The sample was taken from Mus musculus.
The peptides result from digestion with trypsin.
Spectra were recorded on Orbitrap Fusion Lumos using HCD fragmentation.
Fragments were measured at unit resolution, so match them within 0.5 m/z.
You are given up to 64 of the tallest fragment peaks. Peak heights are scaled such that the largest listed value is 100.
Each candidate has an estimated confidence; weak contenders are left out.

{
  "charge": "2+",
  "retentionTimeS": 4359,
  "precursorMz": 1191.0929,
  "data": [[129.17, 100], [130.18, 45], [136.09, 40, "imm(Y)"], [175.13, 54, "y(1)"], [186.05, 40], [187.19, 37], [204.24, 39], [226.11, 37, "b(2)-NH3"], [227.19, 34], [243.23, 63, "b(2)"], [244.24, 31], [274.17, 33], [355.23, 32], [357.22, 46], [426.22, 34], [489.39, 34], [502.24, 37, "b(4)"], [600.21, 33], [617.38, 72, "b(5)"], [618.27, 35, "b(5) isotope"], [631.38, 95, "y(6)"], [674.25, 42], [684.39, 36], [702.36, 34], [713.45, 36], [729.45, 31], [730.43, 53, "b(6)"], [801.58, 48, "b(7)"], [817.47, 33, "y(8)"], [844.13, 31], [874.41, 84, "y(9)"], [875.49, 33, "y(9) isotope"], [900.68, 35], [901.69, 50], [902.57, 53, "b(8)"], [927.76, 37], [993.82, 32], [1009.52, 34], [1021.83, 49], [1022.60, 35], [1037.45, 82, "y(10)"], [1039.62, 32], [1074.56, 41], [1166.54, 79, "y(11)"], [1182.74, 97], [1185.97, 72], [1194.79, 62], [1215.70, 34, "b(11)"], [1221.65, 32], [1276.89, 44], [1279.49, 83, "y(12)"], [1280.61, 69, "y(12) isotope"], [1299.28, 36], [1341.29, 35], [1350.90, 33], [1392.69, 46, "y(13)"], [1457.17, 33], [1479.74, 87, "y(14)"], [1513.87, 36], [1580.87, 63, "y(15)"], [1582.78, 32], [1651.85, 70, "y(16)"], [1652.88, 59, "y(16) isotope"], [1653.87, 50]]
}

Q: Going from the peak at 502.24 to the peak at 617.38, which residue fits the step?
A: The gap comes to 115.14. The residue that fits is aspartate (D), residue mass 115.03.

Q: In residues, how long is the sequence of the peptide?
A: 22 residues in total.

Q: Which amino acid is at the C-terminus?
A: R = arginine.

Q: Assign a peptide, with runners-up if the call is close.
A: KNQMDIATSLLEYGADANAVTR
Certainty: firm, 99%